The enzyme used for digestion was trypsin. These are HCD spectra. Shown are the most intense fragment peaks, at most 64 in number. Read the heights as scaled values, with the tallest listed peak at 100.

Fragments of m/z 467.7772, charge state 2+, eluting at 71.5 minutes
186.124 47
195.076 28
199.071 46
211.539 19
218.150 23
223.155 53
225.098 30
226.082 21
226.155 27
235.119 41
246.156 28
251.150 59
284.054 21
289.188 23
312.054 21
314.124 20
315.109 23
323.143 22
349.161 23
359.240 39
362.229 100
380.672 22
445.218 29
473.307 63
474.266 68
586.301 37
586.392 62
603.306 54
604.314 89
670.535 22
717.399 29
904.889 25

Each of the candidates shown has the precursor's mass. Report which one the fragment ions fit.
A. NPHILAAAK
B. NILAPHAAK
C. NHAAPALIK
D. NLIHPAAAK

Answer: A (NPHILAAAK).

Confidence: 0.99
Peak identities: 362.229 y7++ | 473.307 y5 | 586.392 y6 | 717.399 b7 | 445.218 b4-NH3 | 195.076 b2-NH3 | 218.150 y2 | 349.161 b3 | 289.188 y3